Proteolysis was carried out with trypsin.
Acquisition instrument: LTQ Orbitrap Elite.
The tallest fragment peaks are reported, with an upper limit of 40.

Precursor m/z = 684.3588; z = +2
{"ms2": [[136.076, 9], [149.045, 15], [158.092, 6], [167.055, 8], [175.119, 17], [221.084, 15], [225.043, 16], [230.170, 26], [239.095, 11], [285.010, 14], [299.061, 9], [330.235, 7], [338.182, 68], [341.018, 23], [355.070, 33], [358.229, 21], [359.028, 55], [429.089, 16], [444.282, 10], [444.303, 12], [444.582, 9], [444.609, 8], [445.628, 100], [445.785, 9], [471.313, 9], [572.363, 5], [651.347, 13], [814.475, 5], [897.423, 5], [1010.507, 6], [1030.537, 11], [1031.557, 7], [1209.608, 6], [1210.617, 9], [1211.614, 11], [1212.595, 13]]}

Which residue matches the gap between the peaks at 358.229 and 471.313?
Measured gap 113.084 versus residue mass 113.084: a match to leucine or isoleucine (L/I).

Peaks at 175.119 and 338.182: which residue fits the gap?
The gap equals 163.063 and corresponds to tyrosine (Y), which has a residue mass of 163.063.

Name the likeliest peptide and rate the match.
(+229.16)-QITQNTDYR
Certainty: very high, 99%

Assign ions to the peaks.
y2	338.182
whole tag	230.170
b1	358.229
y1	175.119
b7	1030.537
b2	471.313
Imm-Y	136.076
a1	330.235
y1-NH3	158.092
b3	572.363

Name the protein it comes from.
Golgi apparatus protein 1 (Glg1, Q62638), residues 917 to 925.